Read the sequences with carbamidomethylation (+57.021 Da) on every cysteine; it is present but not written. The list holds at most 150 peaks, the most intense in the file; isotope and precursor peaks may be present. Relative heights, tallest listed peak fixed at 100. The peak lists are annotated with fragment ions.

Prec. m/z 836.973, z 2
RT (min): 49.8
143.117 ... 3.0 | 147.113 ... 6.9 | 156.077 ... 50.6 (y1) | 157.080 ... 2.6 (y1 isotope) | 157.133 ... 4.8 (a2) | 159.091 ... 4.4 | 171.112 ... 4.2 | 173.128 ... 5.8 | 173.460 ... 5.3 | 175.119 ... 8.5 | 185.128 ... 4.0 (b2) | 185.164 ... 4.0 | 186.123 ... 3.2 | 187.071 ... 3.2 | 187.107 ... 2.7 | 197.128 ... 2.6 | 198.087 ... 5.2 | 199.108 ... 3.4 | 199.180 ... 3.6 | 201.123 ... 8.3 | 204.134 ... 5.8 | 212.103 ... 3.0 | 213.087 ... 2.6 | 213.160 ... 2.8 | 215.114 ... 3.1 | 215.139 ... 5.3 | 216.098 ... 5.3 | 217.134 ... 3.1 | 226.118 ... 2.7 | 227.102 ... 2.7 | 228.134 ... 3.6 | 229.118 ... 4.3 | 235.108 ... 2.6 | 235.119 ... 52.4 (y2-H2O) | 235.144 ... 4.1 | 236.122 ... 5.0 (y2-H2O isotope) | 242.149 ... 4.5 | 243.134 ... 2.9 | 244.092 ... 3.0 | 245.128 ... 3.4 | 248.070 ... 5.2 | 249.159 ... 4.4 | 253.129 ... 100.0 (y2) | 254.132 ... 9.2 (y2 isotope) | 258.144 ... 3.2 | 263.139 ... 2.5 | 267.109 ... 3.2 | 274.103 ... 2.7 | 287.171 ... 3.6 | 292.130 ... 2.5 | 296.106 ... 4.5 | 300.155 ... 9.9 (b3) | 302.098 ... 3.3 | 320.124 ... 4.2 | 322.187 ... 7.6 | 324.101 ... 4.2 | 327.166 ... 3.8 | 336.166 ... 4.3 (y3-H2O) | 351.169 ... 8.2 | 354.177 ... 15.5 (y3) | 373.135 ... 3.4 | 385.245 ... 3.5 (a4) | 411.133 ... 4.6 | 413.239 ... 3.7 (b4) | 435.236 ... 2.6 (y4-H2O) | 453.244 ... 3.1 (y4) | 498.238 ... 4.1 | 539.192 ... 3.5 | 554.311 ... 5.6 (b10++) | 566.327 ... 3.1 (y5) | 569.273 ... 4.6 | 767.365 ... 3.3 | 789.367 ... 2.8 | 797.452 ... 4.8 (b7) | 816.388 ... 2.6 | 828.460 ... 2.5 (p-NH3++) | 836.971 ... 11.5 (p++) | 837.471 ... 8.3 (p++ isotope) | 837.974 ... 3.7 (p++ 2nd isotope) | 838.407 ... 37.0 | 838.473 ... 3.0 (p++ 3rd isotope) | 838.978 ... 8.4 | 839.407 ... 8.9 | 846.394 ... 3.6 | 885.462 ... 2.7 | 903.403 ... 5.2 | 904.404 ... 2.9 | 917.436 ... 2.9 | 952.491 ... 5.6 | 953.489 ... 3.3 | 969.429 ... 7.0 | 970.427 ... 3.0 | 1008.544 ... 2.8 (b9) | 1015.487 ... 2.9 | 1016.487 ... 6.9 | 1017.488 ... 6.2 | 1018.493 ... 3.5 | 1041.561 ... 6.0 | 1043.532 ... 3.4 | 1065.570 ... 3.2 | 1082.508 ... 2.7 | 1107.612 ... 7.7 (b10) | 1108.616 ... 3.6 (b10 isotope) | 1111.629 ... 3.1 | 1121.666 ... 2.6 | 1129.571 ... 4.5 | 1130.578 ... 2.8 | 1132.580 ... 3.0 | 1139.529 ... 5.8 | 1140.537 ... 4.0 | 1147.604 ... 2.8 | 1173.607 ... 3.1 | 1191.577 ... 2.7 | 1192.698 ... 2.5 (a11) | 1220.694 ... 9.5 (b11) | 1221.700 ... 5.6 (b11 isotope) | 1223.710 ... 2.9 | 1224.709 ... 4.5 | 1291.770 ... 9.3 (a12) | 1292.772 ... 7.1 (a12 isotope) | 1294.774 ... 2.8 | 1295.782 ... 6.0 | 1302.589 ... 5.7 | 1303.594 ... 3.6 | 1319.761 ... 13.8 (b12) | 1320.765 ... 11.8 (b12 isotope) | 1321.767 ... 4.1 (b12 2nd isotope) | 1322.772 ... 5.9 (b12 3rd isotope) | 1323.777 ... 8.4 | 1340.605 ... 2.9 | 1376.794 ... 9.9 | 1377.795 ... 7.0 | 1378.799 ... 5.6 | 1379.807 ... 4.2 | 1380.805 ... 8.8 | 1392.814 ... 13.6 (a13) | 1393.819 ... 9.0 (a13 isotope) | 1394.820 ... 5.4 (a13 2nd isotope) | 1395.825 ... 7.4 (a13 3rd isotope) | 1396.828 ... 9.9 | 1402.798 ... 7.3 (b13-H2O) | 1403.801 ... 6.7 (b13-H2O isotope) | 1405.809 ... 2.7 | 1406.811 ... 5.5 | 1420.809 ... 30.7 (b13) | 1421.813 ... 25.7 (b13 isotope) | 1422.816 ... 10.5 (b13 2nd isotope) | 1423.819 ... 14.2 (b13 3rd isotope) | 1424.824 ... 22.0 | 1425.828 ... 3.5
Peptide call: LADLIDRPNVLVTPH 99%
Bonds covered: 10 of 14 | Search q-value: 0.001 | Specificity: one end was not made by the enzyme

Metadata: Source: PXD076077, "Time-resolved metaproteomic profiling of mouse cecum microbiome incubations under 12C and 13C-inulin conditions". Peptides were generated by digestion with trypsin. MS2 spectra: HCD, acquired on Orbitrap Fusion.